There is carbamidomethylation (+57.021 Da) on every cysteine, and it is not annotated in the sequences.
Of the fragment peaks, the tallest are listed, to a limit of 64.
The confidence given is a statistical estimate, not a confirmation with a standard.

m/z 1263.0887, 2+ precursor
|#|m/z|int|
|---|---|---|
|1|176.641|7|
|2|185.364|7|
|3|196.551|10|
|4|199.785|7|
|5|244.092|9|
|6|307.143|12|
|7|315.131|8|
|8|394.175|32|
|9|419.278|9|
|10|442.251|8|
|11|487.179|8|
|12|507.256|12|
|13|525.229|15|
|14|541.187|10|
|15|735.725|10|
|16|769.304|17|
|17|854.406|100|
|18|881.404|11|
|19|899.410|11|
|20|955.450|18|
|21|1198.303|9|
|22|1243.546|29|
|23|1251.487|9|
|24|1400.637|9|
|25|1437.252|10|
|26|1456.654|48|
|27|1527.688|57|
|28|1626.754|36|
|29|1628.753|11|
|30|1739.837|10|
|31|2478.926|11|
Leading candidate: EVANEGDALVAGGVCQTPSYLSCK [very likely]
Molecular formula: C105H169N29O39S2
Explained intensity: 76%
Source protein: Betaine homocysteine methyltransferase 6 (BHMT6, A0A0A6YZ07)
Species: Sparus aurata
Measured neutral mass: 2524.163 Da
Stretches of unproven order: E1-A8, G12-V14, C15-Q16, P18-Y20, C23-K24
Peak identities:
244.092 → internal NE
307.143 → y2
315.131 → internal ANE
394.175 → y3
507.256 → y4
525.229 → b5-H2O
769.304 → b8-NH3
854.406 → y7
881.404 → b9-H2O
899.410 → b9
955.450 → y8
1243.546 → y10
1456.654 → y13
1527.688 → y14
1626.754 → y15
1739.837 → y16

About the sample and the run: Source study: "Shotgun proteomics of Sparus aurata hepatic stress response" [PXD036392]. The specimen is from Sparus aurata. Experimental condition: material: liver; trial: net handling; time: 45 days. Proteolytic enzyme: trypsin. Note that the instrument was Q Exactive.